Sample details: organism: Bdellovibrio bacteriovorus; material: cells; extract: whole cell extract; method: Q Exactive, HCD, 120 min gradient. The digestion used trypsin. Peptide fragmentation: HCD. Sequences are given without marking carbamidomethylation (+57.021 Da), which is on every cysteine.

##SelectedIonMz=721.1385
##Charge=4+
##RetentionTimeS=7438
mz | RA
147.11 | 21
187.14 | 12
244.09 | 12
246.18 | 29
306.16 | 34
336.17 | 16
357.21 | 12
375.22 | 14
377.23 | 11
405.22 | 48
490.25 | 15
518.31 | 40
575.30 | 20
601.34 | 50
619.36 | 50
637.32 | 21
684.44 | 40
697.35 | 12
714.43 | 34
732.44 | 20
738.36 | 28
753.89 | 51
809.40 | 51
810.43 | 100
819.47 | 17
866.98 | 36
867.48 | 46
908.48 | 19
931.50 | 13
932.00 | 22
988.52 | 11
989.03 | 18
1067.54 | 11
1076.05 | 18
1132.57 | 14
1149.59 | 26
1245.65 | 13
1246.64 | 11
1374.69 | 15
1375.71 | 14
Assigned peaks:
147.11  y1
246.18  y2
375.22  y3
490.25  y4
637.32  y5
738.36  y6
809.40  y7
908.48  y8
697.35  y12²⁺
753.89  y13²⁺
810.43  y14²⁺
866.98  y15²⁺
931.50  y16²⁺
988.52  y17²⁺
306.16  b3
405.22  b4
518.31  b5
619.36  b6
732.44  b7
819.47  b8
1149.59  b11
575.30  b11²⁺
357.21  y3-H2O
601.34  b6-H2O
714.43  b7-H2O
1132.57  b11-NH3
1245.65  b12-NH3
377.23  a4
244.09  internal NE
867.48  y15²⁺ 13C
932.00  y16²⁺ 13C
Candidate sequences:
#1 PAHVITISSNEILLDRDVVATFDEVK | confident
Mods: none
Precursor mass error: +0.6 ppm
Intensity explained: 85%
Bond coverage: 20 of 25
From protein: Adventurous gliding motility protein S (aglS, Q6MPL2)
Taxon: Bdellovibrio bacteriovorus
Precursor neutral mass: 2880.525 Da